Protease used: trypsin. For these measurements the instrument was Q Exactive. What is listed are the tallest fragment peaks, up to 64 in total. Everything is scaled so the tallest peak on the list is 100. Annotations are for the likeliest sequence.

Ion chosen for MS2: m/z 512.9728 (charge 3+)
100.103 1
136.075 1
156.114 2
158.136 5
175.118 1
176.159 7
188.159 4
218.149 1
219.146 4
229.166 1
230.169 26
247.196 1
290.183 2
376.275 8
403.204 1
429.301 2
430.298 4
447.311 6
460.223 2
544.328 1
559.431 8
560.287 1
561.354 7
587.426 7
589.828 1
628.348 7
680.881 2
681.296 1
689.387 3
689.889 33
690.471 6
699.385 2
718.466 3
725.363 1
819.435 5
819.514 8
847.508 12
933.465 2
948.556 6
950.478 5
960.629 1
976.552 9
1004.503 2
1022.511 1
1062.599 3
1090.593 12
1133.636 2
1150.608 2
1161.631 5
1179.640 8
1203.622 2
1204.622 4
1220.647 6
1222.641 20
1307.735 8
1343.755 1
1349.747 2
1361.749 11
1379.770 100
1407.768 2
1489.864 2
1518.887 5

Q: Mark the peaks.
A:
376.275 y1
447.311 y2
561.354 y3
819.435 y5
950.478 y6
587.426 b1
718.466 b2
847.508 b3
976.552 b4
1090.593 b5
1161.631 b6
429.301 y2-H2O
544.328 y3-NH3
559.431 a1
690.471 a2
819.514 a3
948.556 a4
1062.599 a5
1133.636 a6
230.169 whole tag

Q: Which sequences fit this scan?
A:
1. [TMT6plex]-K[TMT6plex]MEENAK[TMT6plex] (near certain, 99%)

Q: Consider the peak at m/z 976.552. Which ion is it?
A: Assignment for m/z 976.552: b4, i.e. the first 4 residues (KMEE), charge 1+.

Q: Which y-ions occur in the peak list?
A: y1, y2, y3, y5 and y6.

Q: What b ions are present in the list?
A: b1, b2, b3, b4, b5 and b6.

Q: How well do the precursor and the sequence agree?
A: Against the calculated m/z of 512.9723, the error is +1.0 ppm.